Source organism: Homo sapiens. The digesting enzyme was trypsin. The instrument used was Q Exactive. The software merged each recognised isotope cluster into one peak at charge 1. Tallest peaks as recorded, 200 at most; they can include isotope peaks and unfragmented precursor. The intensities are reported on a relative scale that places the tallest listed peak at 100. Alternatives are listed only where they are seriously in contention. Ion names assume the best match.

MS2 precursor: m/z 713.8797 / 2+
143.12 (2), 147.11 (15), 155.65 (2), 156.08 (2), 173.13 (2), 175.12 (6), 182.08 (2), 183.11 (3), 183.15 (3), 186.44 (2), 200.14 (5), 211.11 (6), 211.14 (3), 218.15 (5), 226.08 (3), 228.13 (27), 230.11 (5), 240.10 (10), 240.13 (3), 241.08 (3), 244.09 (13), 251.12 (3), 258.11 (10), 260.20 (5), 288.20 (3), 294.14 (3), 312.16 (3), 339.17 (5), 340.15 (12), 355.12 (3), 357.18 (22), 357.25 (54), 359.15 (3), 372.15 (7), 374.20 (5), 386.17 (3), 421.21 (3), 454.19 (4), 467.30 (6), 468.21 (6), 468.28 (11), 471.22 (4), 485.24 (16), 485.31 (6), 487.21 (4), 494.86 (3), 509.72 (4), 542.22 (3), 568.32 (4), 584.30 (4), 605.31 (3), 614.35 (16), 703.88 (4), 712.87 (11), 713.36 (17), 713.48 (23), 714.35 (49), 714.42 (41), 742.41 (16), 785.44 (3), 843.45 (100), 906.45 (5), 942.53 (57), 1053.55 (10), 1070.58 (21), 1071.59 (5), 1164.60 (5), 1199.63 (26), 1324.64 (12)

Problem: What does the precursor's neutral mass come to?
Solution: That works out to 1425.745 Da: (m/z − 1.00728) × 2.

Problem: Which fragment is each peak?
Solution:
147.11,y1 +K
260.20,y2 +L
357.25,y3 +P
485.31,y4 +Q
614.35,y5 +E
742.41,y6 +Q
843.45,y7 +T
942.53,y8 +V
1070.58,y9 +Q
1199.63,y10 +E
228.13,b2 +LN
357.18,b3 +E
485.24,b4 +Q
584.30,b5 +V
467.30,y4-H2O
468.28,y4-NH3
1053.55,y9-NH3
211.11,b2-NH3
339.17,b3-H2O
340.15,b3-NH3
468.21,b4-NH3
200.14,a2
183.15,PL-CO internal
211.14,PL internal
226.08,NE-H2O internal
230.11,TQ internal
240.10,EQ-H2O internal
244.09,NE internal
258.11,EQ internal
359.15,TQE internal
372.15,NEQ internal
386.17,QEQ internal
471.22,NEQV internal
487.21,TQEQ internal

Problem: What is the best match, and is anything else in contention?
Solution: LNEQVTQEQPLK
Match confidence: confident

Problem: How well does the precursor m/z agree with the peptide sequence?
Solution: Theoretical m/z 713.8805; mass error -1.1 ppm.